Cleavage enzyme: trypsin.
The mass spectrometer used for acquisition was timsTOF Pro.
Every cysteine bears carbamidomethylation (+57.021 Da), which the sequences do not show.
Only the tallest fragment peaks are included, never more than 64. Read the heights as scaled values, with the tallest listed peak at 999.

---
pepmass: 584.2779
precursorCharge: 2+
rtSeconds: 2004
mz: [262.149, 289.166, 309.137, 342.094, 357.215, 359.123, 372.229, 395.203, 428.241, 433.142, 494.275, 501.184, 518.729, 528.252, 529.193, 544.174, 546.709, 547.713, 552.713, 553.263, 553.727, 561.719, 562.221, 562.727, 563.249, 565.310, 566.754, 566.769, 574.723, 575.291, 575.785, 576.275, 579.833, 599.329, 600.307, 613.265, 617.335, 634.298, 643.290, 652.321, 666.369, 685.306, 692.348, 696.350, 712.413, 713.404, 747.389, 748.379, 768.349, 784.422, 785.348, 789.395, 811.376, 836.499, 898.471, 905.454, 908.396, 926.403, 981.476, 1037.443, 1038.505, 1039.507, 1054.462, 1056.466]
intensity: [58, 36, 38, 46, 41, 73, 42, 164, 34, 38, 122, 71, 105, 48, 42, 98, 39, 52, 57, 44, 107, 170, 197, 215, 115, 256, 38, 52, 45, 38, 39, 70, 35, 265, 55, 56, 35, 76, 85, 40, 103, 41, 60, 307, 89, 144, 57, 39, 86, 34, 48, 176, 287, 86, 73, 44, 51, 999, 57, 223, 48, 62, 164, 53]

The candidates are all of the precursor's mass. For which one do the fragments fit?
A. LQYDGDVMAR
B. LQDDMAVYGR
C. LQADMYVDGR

Option B.

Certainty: 99%
Ion assignments:
395.20 y3
494.28 y4
565.31 y5
696.35 y6
811.38 y7
926.40 y8
1054.46 y9
908.40 y8-H2O
1037.44 y9-NH3
518.73 y9-H2O^2+
433.14 internal DDMA